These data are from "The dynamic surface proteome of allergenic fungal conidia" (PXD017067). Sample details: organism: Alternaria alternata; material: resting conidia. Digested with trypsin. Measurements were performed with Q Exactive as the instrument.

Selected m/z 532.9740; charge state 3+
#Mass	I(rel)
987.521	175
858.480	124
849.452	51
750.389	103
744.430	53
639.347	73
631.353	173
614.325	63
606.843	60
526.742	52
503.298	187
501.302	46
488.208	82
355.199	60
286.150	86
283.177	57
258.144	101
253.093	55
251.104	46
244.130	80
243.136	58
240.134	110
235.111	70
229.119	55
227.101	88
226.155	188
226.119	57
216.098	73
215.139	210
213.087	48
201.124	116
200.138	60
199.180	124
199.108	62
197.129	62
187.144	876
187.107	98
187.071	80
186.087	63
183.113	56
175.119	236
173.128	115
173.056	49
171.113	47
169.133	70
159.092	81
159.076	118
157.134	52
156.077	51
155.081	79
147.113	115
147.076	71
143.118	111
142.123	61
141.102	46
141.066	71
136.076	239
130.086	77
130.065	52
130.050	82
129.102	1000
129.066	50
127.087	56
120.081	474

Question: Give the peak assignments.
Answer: 175.119 y(1)+, 187.144 a(2)+, 197.129 b(2)-H2O+, 215.139 b(2)+, 283.177 internal-GPK, 286.150 y(2)-NH3+, 355.199 internal-PKE, 503.298 y(4)+, 606.843 y(10)++, 614.325 y(5)-NH3+, 631.353 y(5)+, 744.430 y(6)+, 858.480 y(7)+, 987.521 y(8)+

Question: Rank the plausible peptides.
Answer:
1. TILGPKENIQSIQR 0.99

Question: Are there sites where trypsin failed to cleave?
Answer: Cleavage did not occur after K6; the total is 1.

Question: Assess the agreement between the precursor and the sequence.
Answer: Computed m/z 532.9738, giving +0.4 ppm error.